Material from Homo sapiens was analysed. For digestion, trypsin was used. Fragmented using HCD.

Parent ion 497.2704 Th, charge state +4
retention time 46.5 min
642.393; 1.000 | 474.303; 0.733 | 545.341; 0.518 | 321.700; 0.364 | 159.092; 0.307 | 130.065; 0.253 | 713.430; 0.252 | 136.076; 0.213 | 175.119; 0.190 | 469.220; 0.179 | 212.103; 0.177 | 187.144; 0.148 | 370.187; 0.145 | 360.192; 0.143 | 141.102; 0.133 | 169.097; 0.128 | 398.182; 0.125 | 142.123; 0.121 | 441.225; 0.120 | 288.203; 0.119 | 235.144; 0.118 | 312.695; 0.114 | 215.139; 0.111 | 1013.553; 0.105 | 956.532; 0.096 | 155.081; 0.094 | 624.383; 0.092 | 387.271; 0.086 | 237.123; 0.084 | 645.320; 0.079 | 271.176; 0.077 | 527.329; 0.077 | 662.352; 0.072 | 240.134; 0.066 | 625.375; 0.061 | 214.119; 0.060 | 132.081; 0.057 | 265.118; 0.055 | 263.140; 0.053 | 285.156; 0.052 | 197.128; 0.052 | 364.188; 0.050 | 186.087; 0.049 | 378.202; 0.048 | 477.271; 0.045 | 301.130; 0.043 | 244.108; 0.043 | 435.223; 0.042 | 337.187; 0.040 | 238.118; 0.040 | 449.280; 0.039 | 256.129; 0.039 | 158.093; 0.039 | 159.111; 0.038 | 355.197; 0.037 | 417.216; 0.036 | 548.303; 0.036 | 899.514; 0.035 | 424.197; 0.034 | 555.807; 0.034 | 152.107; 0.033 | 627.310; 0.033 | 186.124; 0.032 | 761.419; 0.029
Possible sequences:
1) ITYVANVNPGGWAPASVLR at M+1 (confidence 0.90)
Bonds covered: 17 of 18
Protein match: Ceramide transfer protein (CERT1, Q9Y5P4)
Organism: Homo sapiens
Ion assignments: 136.076 Y immonium | 141.102 internal AP-CO | 155.081 internal PG | 158.093 y1-NH3 | 159.092 W immonium | 169.097 internal AP | 175.119 y1 | 186.087 internal AN | 186.124 internal NV-CO | 187.144 a2 | 197.128 b2-H2O | 212.103 internal NP | 214.119 internal NV | 215.139 b2 | 235.144 internal YV-CO | 237.123 internal TY-CO | 238.118 internal PAS-H2O | 240.134 internal APA | 244.108 internal GW | 256.129 internal PAS | 263.140 internal YV | 265.118 internal TY | 271.176 y2-NH3 | 285.156 internal VAN | 288.203 y2 | 301.130 internal GGW | 312.695 y6-H2O++ | 321.700 y6++ | 355.197 internal PASV | 360.192 b3-H2O | 364.188 internal TYV | 378.202 b3 | 387.271 y3 | 398.182 internal PGGW | 435.223 internal TYVA | 469.220 internal PGGWA | 474.303 y4 | 477.271 b4 | 527.329 y5-H2O | 545.341 y5 | 548.303 b5 | 555.807 y11++ | 624.383 y6-H2O | 642.393 y6 | 645.320 b6-NH3 | 662.352 b6 | 713.430 y7 | 761.419 b7 | 899.514 y8 | 956.532 y9 | 1013.553 y10